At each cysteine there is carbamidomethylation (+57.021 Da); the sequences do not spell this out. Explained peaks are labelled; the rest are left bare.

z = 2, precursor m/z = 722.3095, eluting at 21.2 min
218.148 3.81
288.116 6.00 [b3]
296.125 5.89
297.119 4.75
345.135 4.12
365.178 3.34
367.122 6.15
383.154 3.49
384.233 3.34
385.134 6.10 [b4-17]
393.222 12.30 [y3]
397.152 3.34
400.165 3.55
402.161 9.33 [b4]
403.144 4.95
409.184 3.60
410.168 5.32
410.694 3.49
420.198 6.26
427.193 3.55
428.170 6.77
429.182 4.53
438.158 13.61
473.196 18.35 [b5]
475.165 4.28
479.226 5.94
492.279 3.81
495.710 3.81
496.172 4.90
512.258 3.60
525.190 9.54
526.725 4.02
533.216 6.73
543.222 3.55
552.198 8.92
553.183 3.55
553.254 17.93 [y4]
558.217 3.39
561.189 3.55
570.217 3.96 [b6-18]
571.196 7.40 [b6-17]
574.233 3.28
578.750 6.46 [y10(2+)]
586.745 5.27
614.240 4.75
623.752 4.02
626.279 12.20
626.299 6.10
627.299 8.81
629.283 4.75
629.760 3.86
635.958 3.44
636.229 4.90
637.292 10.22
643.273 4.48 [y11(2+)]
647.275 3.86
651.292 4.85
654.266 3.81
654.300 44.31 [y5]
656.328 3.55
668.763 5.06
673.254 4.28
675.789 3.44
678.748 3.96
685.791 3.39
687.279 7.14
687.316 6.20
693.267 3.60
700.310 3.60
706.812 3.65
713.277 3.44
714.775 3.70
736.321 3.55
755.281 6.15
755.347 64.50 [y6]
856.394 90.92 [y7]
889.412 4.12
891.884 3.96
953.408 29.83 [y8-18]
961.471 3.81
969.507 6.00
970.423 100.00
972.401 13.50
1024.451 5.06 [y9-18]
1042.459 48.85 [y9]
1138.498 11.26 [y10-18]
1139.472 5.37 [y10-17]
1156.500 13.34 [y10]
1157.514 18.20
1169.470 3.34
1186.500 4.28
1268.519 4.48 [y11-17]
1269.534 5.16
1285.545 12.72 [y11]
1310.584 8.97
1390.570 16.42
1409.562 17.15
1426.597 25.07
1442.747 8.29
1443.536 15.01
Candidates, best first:
1. GTENADTTTCAFR | 99%
Modifications: only the fixed ones
Theoretical neutral mass: 1442.6096 Da
Error: -3.6 ppm
Matched intensity: 43%
Backbone bonds with an ion: 9 of 12
Measured neutral mass: 1442.604 Da
Order not fixed by the main ion series: G1-T2, A11-R13

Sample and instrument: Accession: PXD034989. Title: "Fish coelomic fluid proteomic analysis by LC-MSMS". The protease here was trypsin. The peptides were measured on timsTOF Pro.